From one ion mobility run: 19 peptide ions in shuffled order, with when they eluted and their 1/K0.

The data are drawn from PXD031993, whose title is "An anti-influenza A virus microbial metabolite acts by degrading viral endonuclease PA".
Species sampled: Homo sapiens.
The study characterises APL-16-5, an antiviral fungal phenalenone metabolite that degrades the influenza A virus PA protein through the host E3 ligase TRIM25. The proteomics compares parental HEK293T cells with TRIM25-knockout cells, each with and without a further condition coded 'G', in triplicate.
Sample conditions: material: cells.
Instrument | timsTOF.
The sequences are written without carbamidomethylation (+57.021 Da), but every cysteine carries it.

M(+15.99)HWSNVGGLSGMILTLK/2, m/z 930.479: 67.9 min, 1/K0 1.148
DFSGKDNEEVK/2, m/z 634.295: 8.4 min, 1/K0 0.959
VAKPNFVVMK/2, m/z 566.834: 28.2 min, 1/K0 0.934
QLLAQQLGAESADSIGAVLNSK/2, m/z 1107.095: 73.9 min, 1/K0 1.257
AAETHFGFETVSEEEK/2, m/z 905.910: 33.6 min, 1/K0 1.133
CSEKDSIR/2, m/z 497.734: 6.8 min, 1/K0 0.845
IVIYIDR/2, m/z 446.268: 39.8 min, 1/K0 0.814
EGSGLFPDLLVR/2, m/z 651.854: 74.1 min, 1/K0 0.954
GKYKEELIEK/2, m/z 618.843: 8.9 min, 1/K0 0.945
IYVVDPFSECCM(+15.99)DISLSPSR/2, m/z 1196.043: 73.1 min, 1/K0 1.288
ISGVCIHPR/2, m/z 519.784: 15.5 min, 1/K0 0.880
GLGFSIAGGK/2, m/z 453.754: 40.3 min, 1/K0 0.807
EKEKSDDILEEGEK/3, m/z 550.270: 11.6 min, 1/K0 0.815
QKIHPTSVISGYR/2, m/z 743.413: 17.6 min, 1/K0 1.017
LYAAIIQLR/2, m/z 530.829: 56.7 min, 1/K0 0.893
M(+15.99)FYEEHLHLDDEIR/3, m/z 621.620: 39.7 min, 1/K0 0.882
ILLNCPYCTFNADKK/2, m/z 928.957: 41.4 min, 1/K0 1.139
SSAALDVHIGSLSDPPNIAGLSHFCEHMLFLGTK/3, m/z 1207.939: 78.5 min, 1/K0 1.196
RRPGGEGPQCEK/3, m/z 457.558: 5.9 min, 1/K0 0.762